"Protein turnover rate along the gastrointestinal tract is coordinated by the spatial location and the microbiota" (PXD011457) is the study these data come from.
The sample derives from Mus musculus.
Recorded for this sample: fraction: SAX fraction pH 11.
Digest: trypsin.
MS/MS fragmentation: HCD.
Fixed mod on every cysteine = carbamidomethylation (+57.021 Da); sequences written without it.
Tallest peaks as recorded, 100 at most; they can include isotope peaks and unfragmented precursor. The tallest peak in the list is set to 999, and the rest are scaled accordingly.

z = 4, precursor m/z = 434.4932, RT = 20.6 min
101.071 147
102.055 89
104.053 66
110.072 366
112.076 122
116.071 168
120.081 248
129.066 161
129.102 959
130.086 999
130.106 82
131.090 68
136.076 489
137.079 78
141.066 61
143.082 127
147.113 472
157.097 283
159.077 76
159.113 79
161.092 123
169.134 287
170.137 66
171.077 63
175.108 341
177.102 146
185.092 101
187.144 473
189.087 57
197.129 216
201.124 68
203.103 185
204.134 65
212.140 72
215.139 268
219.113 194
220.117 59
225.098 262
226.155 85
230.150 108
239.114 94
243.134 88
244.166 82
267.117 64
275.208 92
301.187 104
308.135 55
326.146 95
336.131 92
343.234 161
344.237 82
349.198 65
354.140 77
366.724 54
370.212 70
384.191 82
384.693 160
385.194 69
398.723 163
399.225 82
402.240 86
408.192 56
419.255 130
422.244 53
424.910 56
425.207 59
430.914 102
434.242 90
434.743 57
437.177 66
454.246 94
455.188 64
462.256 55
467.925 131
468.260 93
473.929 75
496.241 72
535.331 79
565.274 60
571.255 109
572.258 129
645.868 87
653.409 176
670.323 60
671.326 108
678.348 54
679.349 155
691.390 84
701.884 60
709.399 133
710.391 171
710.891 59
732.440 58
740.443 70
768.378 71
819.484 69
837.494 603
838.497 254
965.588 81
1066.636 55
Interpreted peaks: Imm-E at 102.055, Imm-H at 110.072, y1-18 at 129.102, y1-17 at 130.086, y1-18 13C at 130.106, y1-17 13C at 131.090, y1 at 147.113, a2 at 175.108, b2-18 at 185.092, b2 at 203.103, y2 at 204.134, y3 at 301.187, internal SHT-18 at 308.135, internal SHT at 326.146, internal ESH-18 at 336.131, internal ESH at 354.140, y8(2+) at 419.255, y12(3+) at 430.914, internal ESHT at 455.188, y13(3+) at 473.929, y12(2+) at 645.868, y6 at 653.409, y13(2+) at 710.391, y13(2+) 13C at 710.891, y7 at 740.443, y8-18 at 819.484, y8 at 837.494, y8 13C at 838.497, y9 at 965.588, y10 at 1066.636
Proposed peptide: TTIESHTKPSPRVPGK [99%]
Modified residues: none
Matched intensity: 43%
Bonds covered: 11 of 15
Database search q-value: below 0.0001
Protein match: Nuclear pore complex protein Nup214 (Nup214, Q80U93)
Location: 913-928
Taxon: Mus musculus
Order not fixed by the main ion series: S5-H6, P11-V13